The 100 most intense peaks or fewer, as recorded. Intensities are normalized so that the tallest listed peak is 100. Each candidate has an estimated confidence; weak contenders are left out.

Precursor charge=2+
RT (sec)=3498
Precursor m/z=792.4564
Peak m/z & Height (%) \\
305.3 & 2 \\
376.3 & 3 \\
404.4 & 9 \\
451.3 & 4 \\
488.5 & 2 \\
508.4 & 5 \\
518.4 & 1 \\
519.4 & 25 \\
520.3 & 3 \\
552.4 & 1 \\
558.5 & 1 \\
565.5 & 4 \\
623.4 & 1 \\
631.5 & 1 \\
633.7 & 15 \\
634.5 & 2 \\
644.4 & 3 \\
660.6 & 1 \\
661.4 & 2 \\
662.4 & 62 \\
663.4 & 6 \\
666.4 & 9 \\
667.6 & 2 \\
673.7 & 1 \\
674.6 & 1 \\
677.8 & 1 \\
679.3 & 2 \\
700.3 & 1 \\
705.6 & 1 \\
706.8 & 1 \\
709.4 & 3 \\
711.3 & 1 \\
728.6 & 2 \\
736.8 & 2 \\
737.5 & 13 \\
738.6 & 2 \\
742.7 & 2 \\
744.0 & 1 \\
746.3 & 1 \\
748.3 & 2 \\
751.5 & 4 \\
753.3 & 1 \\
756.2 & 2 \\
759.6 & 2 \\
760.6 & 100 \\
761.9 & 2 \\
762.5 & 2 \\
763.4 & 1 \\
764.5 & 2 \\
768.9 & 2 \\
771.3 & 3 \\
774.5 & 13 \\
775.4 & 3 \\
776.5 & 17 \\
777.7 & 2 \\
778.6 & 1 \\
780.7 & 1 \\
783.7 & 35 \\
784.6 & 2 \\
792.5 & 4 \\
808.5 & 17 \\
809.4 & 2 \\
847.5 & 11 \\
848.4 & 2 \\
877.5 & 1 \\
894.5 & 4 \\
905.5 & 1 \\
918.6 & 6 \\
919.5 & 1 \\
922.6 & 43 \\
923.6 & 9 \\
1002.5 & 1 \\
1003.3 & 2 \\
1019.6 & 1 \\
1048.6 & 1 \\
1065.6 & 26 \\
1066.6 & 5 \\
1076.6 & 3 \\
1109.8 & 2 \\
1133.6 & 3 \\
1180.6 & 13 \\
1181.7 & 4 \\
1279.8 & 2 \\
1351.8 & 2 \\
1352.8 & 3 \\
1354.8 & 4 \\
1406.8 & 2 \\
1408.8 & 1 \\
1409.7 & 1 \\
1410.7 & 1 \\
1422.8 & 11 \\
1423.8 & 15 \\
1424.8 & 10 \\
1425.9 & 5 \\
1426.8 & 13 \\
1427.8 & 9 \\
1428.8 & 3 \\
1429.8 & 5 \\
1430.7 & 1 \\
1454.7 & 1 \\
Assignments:
  376.3 a1
  404.4 b1
  451.3 y1
  508.4 y2
  519.4 b2
  520.3 b2 13C
  565.5 y3
  644.4 y4-H2O
  662.4 y4
  663.4 y4 13C
  666.4 b3
  667.6 b3 13C
  709.4 a4
  737.5 b4
  738.6 b4 13C
  776.5 y5
  783.7 p-H2O(2+)
  808.5 b5
  809.4 b5 13C
  847.5 y6
  848.4 y6 13C
  894.5 a6
  918.6 y7
  919.5 y7 13C
  922.6 b6
  923.6 b6 13C
  1065.6 y8
  1066.6 y8 13C
  1076.6 b8
  1133.6 b9
  1180.6 y9
  1181.7 y9 13C
Rank 1: [+304.2071]-VDFAANPGGK[+304.2071] (confident)
Modifications: a TMTpro tag on the N-terminus and a TMTpro tag on K10
Chemical formula: C59[13C]14H116N14[15N]4O20
Calculated mass: 1582.8964 Da
Bond coverage: 9 of 9
Protein: Surfeit locus protein 6 homolog (Surf6, Q9VDS6)
Organism: Drosophila melanogaster
Precursor neutral mass: 1582.898 Da
Stretches of unproven order: none

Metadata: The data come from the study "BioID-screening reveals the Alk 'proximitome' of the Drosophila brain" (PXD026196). Sampled organism(s): Drosophila melanogaster. The sample: material: larval brain; extract: streptavidin pull-down of biotinylated proteins. For digestion, trypsin was used. Measured on Orbitrap Fusion Lumos (CID). Fragments were measured at unit resolution, so match them within 0.5 m/z.